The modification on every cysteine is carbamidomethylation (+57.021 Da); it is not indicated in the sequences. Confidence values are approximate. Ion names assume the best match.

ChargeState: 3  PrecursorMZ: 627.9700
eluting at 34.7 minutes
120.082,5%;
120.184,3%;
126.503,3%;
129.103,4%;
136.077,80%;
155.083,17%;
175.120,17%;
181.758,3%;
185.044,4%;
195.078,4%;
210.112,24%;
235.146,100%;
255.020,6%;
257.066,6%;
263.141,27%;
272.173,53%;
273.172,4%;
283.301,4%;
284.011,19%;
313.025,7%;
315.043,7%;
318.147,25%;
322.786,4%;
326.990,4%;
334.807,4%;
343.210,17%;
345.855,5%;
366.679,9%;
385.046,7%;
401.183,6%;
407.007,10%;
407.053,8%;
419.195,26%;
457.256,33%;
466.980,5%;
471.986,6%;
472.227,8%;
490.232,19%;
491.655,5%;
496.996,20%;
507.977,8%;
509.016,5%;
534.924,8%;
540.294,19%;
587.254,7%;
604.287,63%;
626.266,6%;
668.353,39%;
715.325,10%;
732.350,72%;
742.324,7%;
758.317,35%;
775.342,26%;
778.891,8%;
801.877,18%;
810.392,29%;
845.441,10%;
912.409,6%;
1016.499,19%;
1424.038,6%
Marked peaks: y1 +R 175.12, y2 +P 272.17, y3 +A 343.21, y4 +N 457.26, y5 +M[+15.9949] 604.29, y6 +Q 732.35, y6++ 366.68, y7 +I 845.44, y9 +GN 1016.50, y15++ 810.39, b2 +YV 263.14, y5-CH4SO 540.29, y6-CH4SO 668.35, y6-NH3 715.33, y15-NH3++ 801.88, a2 235.15, int(PG) 155.08, int(PGY) 318.15, int(PGYT) 419.20, int(PGYTA) 490.23, imm Y 136.08
Peptide call: YVPGYTANGNIQM[+15.9949]NAPR (0.90)
Matched intensity: 69%; Bonds covered: 9 of 16; Taxon: Homo sapiens; Precursor neutral mass: 1880.888 Da; Order taken from the database: Y1-V2, P3-N8, G9-N10

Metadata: The material is from Homo sapiens. Fragmentation method: HCD.